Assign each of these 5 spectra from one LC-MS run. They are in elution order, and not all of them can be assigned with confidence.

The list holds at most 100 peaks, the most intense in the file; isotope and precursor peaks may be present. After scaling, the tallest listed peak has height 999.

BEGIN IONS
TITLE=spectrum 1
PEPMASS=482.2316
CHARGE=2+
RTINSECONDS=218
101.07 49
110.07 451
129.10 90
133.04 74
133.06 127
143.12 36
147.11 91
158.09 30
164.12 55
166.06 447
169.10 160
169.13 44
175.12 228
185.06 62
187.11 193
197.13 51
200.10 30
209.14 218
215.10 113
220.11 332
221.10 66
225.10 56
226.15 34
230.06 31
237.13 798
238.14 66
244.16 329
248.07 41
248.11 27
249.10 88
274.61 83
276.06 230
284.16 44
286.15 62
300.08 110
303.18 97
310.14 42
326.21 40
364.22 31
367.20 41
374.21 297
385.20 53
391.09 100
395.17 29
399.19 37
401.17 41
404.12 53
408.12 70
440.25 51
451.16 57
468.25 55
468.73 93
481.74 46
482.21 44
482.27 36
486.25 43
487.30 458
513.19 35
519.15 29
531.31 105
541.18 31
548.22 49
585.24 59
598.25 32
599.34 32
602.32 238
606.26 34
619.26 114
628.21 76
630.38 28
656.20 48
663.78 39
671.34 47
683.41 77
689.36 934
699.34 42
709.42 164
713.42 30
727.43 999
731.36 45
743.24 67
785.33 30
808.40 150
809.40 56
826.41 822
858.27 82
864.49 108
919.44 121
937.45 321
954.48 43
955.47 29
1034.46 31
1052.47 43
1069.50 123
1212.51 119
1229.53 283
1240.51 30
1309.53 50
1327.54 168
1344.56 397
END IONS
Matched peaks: nothing assigned
Leading candidate: unidentified

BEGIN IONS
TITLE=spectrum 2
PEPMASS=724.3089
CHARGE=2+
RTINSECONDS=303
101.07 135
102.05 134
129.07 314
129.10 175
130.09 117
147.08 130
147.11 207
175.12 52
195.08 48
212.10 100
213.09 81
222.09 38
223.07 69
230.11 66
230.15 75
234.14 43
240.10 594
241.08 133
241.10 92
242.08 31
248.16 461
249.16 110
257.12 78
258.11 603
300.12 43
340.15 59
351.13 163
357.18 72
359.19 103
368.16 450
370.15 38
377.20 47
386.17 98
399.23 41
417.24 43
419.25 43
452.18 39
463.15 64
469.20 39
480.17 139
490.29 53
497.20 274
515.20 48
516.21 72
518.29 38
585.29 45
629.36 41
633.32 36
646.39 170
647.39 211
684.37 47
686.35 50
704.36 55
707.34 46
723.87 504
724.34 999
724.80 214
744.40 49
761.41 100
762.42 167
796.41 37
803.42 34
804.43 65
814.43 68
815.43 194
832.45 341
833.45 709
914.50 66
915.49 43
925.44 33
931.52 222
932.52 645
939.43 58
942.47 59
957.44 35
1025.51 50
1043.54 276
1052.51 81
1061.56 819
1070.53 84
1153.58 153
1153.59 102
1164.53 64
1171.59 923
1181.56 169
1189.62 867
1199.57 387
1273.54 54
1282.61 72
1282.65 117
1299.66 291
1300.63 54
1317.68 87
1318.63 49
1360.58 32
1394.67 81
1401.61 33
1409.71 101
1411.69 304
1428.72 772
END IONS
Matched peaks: nothing assigned
Leading candidate: unidentified

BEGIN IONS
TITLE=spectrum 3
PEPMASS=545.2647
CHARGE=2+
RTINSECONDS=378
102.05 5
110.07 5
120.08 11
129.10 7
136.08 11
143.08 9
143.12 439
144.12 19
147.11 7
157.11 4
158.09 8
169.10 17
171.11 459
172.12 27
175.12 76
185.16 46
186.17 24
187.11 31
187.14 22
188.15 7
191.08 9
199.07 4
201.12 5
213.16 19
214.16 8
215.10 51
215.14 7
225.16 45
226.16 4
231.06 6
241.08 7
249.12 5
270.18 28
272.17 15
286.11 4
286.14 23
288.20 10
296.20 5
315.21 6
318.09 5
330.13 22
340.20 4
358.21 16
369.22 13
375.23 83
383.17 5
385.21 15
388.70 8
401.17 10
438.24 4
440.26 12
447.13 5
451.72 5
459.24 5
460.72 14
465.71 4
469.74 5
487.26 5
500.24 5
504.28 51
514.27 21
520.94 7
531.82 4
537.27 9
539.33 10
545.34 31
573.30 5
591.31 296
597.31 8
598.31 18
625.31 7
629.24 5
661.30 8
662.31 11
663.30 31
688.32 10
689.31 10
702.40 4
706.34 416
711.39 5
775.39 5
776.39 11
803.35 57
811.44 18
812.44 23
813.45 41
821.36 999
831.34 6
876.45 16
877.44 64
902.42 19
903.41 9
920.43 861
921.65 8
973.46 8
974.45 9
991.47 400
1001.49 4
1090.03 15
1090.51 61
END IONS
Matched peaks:
y1: 175.12
y2: 272.17
y3: 369.22
y4: 440.26
y5: 539.33
y6: 702.40
y1-H2O: 157.11
y1-NH3: 158.09
b2-H2O: 241.08
a1: 102.05
imm Y: 136.08
Leading candidate: EEEYVAPPR
Est. probability: 65%
Apparently also in the isolation window: VAVDDSESLR [z=2] - b2 171.11, b3 270.18, y2 288.20, y3 375.23, b4 385.21, y4 504.28, y5 591.31, y6 706.34, y7 821.36, y8 920.43, y9 991.47

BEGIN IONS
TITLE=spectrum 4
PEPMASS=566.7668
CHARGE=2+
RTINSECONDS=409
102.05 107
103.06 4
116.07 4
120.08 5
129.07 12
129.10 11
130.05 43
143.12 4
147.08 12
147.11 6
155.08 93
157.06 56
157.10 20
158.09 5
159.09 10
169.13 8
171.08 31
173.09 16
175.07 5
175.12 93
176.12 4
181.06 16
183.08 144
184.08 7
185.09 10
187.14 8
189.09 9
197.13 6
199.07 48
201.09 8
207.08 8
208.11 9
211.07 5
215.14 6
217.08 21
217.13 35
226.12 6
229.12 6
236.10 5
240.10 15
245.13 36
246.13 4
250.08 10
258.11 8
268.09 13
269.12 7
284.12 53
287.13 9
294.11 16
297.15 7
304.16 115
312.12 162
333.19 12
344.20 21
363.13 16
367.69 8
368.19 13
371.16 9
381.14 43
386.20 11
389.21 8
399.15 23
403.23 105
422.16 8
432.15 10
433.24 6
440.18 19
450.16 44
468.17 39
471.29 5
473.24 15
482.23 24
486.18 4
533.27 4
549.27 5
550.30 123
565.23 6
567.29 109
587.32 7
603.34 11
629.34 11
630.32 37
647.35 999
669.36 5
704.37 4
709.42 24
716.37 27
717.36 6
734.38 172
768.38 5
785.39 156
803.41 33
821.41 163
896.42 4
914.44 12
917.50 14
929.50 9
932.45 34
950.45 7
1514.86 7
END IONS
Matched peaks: nothing assigned
Leading candidate: unassigned

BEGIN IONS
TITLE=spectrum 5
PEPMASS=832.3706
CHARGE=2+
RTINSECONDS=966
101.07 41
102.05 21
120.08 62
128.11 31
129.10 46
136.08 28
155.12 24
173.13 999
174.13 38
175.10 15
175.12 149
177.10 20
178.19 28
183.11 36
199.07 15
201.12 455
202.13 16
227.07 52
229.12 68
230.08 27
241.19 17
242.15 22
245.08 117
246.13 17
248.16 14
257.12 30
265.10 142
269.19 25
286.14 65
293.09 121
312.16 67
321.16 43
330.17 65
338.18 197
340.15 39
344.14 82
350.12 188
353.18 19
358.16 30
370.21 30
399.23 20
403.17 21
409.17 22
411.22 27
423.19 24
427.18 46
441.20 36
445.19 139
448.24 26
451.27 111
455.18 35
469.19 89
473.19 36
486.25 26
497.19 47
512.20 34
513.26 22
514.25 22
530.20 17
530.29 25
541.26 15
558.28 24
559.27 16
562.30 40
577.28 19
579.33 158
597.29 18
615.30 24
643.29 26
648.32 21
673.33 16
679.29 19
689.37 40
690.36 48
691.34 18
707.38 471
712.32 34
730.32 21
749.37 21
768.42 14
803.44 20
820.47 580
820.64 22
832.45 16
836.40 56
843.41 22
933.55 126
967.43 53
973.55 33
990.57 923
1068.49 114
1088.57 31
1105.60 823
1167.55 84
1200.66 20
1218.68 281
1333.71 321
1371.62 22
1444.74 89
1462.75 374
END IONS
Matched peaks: nothing assigned
Leading candidate: not identified

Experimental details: Proteins were subjected to digestion with trypsin. What were the spectra measured on? Orbitrap Fusion Lumos.